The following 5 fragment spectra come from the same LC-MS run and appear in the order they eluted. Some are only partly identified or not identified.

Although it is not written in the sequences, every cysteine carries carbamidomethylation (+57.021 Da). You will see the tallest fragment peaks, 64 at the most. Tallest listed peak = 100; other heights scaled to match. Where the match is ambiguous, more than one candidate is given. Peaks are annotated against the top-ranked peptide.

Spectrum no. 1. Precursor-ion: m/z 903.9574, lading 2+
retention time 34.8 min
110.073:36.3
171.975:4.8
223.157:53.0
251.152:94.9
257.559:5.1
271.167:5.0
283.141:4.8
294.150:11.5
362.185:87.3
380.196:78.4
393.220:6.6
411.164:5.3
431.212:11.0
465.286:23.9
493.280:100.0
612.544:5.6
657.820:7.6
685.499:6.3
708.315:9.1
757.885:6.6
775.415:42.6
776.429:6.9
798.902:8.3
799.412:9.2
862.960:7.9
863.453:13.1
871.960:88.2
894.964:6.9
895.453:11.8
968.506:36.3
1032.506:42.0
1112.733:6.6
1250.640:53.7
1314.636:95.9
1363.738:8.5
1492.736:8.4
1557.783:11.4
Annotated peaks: [(294.150, "y2 +M(ox)K"), (431.212, "y3 +H"), (708.315, "y5 +NY"), (1032.506, "y8 +PLN"), (1314.636, "y11 +PGQ"), (657.820, "y11^2"), (251.152, "b2 +HL"), (380.196, "b3 +E"), (493.280, "b4 +L"), (775.415, "b7 +PGQ"), (968.506, "y8-CH4SO"), (1250.640, "y11-CH4SO"), (362.185, "b3-H2O"), (223.157, "a2"), (465.286, "a4"), (871.960, "precursor-CH4SO^2"), (895.453, "precursor-NH3^2"), (283.141, "PGQ internal"), (110.073, "Imm-H")]
Peptide call: HLELPGQPLNNYHM(ox)K
Reliability: very high
Modifications: oxidation on M14 | Calculated monoisotopic mass: 1805.8883 Da | Measured neutral mass: 1805.900 Da

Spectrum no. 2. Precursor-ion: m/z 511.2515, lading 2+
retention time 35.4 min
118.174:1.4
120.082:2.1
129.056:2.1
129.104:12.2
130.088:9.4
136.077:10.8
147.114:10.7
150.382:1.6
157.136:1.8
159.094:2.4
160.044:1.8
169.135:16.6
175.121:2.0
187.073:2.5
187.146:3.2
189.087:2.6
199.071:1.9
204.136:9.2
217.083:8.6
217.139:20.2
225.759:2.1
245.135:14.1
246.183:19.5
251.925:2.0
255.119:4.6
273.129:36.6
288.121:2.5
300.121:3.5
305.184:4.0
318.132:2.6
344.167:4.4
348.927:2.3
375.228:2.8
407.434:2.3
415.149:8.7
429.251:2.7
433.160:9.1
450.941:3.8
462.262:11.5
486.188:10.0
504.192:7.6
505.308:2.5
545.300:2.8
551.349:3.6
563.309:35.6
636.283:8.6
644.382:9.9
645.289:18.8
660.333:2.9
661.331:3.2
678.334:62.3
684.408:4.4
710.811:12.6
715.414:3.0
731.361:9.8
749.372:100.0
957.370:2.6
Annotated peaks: [(147.114, "y1 +K"), (246.183, "y2 +V"), (375.228, "y3 +E"), (462.262, "y4 +S"), (563.309, "y5 +T"), (678.334, "y6 +D"), (749.372, "y7 +A"), (273.129, "b2 +(ac)-MV"), (344.167, "b3 +A"), (129.104, "y1-H2O"), (130.088, "y1-NH3"), (545.300, "y5-H2O"), (731.361, "y7-H2O"), (255.119, "b2-H2O"), (245.135, "a2"), (187.073, "AD internal"), (189.087, "TS internal"), (199.071, "DT-H2O internal"), (217.083, "DT internal"), (288.121, "ADT internal"), (300.121, "TSE-H2O internal"), (318.132, "TSE internal"), (433.160, "DTSE internal")]
Peptide call: (ac)-MVADTSEVK
Reliability: very high
Modifications: acetylation on the N-terminus | Calculated monoisotopic mass: 1020.4798 Da | Protein match: Putative nucleotidyltransferase MAB21L1 (MAB21L1, Q13394) | Organism: Homo sapiens | Measured neutral mass: 1020.488 Da

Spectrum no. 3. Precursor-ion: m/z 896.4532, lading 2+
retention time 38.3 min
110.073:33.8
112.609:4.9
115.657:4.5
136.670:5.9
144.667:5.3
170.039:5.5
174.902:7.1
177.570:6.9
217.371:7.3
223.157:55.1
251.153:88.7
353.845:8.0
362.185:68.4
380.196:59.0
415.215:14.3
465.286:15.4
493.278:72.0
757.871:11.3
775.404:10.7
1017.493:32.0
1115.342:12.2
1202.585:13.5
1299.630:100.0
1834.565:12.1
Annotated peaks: [(415.215, "y3 +HMK"), (1017.493, "y8"), (1202.585, "y10 +GQ"), (1299.630, "y11 +P"), (251.153, "b2 +HL"), (380.196, "b3 +E"), (493.278, "b4 +L"), (775.404, "b7 +PGQ"), (757.871, "b13^2"), (362.185, "b3-H2O"), (223.157, "a2"), (465.286, "a4"), (110.073, "Imm-H")]
Peptide call: HLELPGQPLN(deam)NYHMK
Reliability: low
Close rivals: HLELPGQPLNN(deam)YHMK (low)
The peaks do not settle the modification site.
Measured neutral mass: 1790.892 Da

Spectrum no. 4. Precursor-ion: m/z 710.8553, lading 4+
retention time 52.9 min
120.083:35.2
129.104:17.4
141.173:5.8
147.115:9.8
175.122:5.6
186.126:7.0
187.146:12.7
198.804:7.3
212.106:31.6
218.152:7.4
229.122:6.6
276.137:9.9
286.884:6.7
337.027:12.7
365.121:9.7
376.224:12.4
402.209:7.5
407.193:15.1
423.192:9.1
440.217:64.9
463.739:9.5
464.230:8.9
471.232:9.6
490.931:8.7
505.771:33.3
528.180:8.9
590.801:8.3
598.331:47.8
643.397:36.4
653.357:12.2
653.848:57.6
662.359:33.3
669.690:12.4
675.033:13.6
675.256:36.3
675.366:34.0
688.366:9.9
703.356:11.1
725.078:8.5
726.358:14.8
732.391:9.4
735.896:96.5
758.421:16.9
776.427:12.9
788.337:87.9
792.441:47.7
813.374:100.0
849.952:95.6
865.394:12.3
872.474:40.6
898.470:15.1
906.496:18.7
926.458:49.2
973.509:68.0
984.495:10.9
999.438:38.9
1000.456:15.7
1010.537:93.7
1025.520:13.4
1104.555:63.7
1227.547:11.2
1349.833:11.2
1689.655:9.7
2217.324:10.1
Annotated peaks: [(147.115, "y1 +K"), (218.152, "y2 +A"), (376.224, "y4 +SA"), (776.427, "y8"), (1010.537, "y10 +PH"), (505.771, "y10^2"), (598.331, "y12^2 +GK"), (662.359, "y13^2 +Q"), (735.896, "y14^2 +F"), (490.931, "y14^3"), (792.441, "y15^2 +L"), (849.952, "y16^2 +D"), (906.496, "y17^2 +L"), (675.033, "y19^3 +PN"), (129.104, "y1-H2O"), (653.357, "y13-H2O^2"), (653.848, "y13-NH3^2"), (440.217, "PNLD internal"), (120.083, "Imm-F")]
Peptide call: CPHYFLPNLDLFQGKPHSALESAAK
Reliability: high
Modifications: only the fixed ones | Calculated monoisotopic mass: 2839.4116 Da | Protein match: Protein mab-21-like 2 (MAB21L2, Q9Y586) | Organism: Homo sapiens | Measured neutral mass: 2839.392 Da

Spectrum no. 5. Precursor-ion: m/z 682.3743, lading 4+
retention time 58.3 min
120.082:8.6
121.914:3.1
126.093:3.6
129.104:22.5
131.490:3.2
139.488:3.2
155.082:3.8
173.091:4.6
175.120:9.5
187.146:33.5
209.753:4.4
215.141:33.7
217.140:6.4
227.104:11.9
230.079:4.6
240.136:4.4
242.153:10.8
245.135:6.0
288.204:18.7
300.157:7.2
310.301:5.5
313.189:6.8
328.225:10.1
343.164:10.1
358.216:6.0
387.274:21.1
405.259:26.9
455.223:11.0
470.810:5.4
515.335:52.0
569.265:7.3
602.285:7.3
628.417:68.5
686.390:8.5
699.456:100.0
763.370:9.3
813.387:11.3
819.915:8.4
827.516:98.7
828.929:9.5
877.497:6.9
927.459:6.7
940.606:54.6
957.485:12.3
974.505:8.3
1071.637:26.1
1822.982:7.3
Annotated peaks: [(175.120, "y1 +R"), (288.204, "y2 +L"), (387.274, "y3 +V"), (515.335, "y4 +Q"), (628.417, "y5 +I"), (699.456, "y6 +A"), (827.516, "y7 +Q"), (940.606, "y8 +I"), (470.810, "y8^2"), (1071.637, "y9 +M"), (686.390, "b6"), (974.505, "b9 +SSN"), (957.485, "b9-NH3"), (763.370, "b14-NH3^2"), (819.915, "b15-NH3^2"), (173.091, "a2"), (217.140, "LM-CO internal"), (227.104, "PE internal"), (230.079, "DN internal"), (242.153, "IQ internal"), (245.135, "LM internal"), (313.189, "IQA internal"), (343.164, "LDN internal"), (358.216, "PLF internal"), (569.265, "PELDN internal"), (120.082, "Imm-F")]
Peptide call: AEKPLFSSNPELDNLMIQAIQVLR
Reliability: high
Modifications: none | Calculated monoisotopic mass: 2725.4473 Da | Measured neutral mass: 2725.468 Da

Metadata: The sample was prepared from Homo sapiens. Enzyme used for proteolysis: trypsin. Ion dissociation was performed by HCD.